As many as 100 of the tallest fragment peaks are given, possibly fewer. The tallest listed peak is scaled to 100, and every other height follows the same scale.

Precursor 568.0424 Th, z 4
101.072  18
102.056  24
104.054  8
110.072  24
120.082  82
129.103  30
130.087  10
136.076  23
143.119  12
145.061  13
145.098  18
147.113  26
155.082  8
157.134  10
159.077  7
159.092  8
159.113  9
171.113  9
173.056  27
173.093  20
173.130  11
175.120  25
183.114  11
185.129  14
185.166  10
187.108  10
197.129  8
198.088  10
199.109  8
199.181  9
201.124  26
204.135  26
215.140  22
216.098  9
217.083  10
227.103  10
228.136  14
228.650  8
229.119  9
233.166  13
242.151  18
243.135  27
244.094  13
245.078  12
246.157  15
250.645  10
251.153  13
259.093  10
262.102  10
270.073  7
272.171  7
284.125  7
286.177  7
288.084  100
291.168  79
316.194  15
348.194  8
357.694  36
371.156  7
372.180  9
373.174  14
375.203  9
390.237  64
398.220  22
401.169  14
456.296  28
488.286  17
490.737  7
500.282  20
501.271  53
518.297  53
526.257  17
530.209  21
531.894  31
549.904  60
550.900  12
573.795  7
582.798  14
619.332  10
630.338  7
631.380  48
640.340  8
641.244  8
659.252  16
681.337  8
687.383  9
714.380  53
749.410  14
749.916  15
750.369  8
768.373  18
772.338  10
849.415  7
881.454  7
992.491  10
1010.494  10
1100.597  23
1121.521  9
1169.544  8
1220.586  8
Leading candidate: N[+0.9840]GDLEEIFLHPGESVIQVSGK (very high, 99%)
PTMs: deamidation on N1
Formula: C100H157N25O35
Calculated monoisotopic mass: 2268.1274 Da
Cleavages seen: 14 of 20
Protein's organism: Homo sapiens
Neutral mass: 2268.140 Da
Marked peaks: 147.113 y1; 204.135 y2; 291.168 y3; 390.237 y4; 518.297 y5; 631.380 y6; 316.194 y6 2+; 1100.597 y11; 619.332 y12 2+; 749.410 y14 2+; 173.056 b2; 288.084 b3; 401.169 b4; 530.209 b5; 659.252 b6; 772.338 b7; 1169.544 b10; 129.103 y1-H2O; 130.087 y1-NH3; 187.108 y2-NH3; 500.282 y5-H2O; 501.271 y5-NH3; 250.645 y5-H2O 2+; 270.073 b3-H2O; 641.244 b6-H2O; 145.061 a2; 373.174 a4; 155.082 int PG; 201.124 int DL-CO; 215.140 int LE-CO; 217.083 int ES; 228.136 int QV; 229.119 int DL; 242.151 int IQ; 243.135 int LE; 251.153 int LH; 259.093 int EE; 284.125 int PGE; 371.156 int PGES; 372.180 int LEE; 398.220 int FLH; 101.072 immonium Q; 102.056 immonium E; 110.072 immonium H; 120.082 immonium F; 749.916 y14 2+ 13C

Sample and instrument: Sample origin: Homo sapiens. Sample details: material: colorectal tissue, microdissected cells (FFPE); clinical group: cancer. For digestion, trypsin was used. Fragmentation | HCD.